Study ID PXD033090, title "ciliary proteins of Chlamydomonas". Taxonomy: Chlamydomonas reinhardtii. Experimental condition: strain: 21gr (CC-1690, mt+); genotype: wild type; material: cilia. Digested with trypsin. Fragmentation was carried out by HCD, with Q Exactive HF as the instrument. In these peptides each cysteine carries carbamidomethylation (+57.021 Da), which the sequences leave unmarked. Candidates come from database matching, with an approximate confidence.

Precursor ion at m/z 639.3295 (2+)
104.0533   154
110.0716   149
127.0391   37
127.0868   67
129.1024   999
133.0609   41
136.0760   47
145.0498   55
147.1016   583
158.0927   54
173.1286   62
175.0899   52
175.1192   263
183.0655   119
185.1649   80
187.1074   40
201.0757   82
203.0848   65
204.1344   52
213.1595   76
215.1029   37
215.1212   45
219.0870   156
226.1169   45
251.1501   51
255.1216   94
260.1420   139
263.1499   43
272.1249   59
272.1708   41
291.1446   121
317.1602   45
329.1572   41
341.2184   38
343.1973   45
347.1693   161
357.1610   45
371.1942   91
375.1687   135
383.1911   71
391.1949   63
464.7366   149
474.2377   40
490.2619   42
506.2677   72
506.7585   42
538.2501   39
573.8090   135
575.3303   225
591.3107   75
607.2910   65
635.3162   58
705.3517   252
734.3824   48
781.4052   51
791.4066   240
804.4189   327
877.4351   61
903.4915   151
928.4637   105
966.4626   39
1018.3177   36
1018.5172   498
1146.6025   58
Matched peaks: y1 +R at 175.12; y3 +SE at 391.19; y4 +V at 490.26; y5 +T at 591.31; y6 +N at 705.35; y7 +V at 804.42; y8 +V at 903.49; y9 +D at 1018.52; y10 +K at 1146.60; y10²⁺ at 573.81; b2 +MK at 260.14; b3 +D at 375.17; b4 +V at 474.24; y1-NH3 at 158.09; b3-H2O at 357.16; a3 at 347.17; KDV internal at 343.20; immonium M at 104.05
ID: MKDVVNTVSER [almost certain]
PTMs: none
Molecular formula: C52H92N16O19S
Error: -0.1 ppm
Intensity explained: 35%
Bonds covered: 9 of 10
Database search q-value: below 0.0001
Protein: Intraflagellar transport protein 172 (IFT172, Q5DM57)
Protein positions: 1341-1351
Organism: Chlamydomonas reinhardtii
Order taken from the database: S9-E10